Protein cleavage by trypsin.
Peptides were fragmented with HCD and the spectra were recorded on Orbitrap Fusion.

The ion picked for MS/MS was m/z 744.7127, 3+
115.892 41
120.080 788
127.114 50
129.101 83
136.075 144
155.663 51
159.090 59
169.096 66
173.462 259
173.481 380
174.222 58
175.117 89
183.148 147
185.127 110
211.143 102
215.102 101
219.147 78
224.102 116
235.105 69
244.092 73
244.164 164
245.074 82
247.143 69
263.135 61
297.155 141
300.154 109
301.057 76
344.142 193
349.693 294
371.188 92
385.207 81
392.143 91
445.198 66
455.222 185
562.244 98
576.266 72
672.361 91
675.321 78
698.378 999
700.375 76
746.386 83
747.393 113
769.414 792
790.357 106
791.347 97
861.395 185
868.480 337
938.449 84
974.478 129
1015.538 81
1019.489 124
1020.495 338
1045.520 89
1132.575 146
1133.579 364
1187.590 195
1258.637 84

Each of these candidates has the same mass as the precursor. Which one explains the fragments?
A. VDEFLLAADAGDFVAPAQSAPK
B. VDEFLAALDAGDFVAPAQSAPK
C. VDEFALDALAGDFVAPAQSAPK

Answer: C

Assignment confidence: 99%
Identified fragments: 120.08 is Imm-F, 129.10 is y1-H2O, 169.10 is int(AP), 185.13 is int(AL), 215.10 is b2, 219.15 is int(FV-CO), 244.09 is int(AGD), 244.16 is y2, 245.07 is int(DE), 247.14 is int(FV), 297.16 is int(PAQ), 300.15 is int(ALD), 344.14 is b3, 349.69 is y7^2, 371.19 is int(ALDA), 385.21 is y8^2, 392.14 is int(DEF), 455.22 is int(PAQSA), 562.24 is b5, 675.32 is b6, 698.38 is y7, 769.41 is y8, 790.36 is b7, 861.40 is b8, 868.48 is y9, 974.48 is b9, 1015.54 is y10, 1045.52 is b10, 1187.59 is y12, 1258.64 is y13